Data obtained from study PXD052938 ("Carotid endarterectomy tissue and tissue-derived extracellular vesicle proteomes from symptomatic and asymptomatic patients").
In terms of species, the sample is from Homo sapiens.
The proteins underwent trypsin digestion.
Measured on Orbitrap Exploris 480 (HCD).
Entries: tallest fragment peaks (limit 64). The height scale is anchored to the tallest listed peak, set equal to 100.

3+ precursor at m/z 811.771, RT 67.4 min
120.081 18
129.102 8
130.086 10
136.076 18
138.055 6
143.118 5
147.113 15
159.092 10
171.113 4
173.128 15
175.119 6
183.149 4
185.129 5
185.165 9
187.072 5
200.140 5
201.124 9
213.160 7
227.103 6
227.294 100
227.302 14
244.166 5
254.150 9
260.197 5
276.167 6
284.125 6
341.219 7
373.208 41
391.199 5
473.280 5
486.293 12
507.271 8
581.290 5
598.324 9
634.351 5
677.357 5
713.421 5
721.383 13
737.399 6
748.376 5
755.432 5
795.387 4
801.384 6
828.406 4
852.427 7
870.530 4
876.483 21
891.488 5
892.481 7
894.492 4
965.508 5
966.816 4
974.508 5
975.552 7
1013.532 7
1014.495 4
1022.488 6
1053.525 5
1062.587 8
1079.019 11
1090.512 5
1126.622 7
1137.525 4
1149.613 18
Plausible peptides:
- VLLM[+15.9949]KPDAELSASSVYNLLPEK [0.95]
Elemental formula: C109H181N25O35S
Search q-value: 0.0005
Protein's organism: Homo sapiens
Peptide ends: one end was not made by the enzyme
Stretches of unproven order: V1-L2, L3-M4, K5-E9, S11-A12, N17-L18, P20-E21
Ions assigned: 129.102 [y1-18] | 130.086 [y1-17] | 136.076 [Imm-Y] | 147.113 [y1] | 185.165 [a2] | 213.160 [b2] | 284.125 [internal PDA] | 341.219 [internal NLL] | 373.208 [y3] | 391.199 [internal YNL] | 473.280 [b4] | 486.293 [y4] | 507.271 [b9^2] | 598.324 [b11-18^2] | 677.357 [b13-18^2] | 713.421 [y6] | 852.427 [b16-17^2] | 876.483 [y7] | 965.508 [b18-18^2] | 974.508 [b18^2] | 975.552 [y8] | 1013.532 [b9] | 1062.587 [y9] | 1126.622 [b10] | 1149.613 [y10]